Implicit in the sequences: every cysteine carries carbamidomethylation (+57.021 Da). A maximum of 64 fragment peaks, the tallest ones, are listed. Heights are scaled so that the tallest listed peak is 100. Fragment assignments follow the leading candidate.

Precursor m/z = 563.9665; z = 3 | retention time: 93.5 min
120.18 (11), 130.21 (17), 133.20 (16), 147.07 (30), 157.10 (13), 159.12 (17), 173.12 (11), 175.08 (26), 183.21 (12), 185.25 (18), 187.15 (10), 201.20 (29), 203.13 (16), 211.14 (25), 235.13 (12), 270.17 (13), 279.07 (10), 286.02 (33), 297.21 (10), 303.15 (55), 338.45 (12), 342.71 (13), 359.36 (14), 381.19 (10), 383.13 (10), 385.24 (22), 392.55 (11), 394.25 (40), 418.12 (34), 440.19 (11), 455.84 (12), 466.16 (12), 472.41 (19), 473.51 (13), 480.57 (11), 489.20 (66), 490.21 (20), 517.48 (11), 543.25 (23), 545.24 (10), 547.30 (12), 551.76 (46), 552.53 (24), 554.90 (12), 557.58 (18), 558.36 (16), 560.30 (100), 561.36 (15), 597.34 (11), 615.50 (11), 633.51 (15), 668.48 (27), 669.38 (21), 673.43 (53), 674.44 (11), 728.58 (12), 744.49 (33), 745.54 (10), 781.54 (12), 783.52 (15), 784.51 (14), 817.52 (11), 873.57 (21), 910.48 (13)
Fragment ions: 175.08 y(1); 303.15 y(3); 418.12 y(4); 489.20 y(5); 560.30 y(6); 673.43 y(7); 873.57 y(9); 203.13 b(2); 633.51 b(6); 817.52 b(8); 157.10 y(1)-H2O; 543.25 y(6)-NH3; 385.24 b(4)-H2O; 744.49 y(8) or y(15)²⁺; 490.21 y(5)+i; 561.36 y(6)+i; 674.44 y(7)+i
Suggested sequence: TTTVVMLAEALAADGAR
Probability correct: 0.99
Modifications: none | Molecular formula: C71H124N20O25S | Backbone bonds with an ion: 9 of 16 | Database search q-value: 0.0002 | Order taken from the database: T3-M6, L7-A8, E9-A10, G15-A16

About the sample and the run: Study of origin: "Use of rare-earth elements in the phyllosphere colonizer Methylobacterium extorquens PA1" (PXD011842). The material is from Methylorubrum extorquens PA1. For digestion, trypsin was used. How were the spectra acquired? On Orbitrap Fusion, using HCD. Fragment m/z values are accurate only to about 0.5.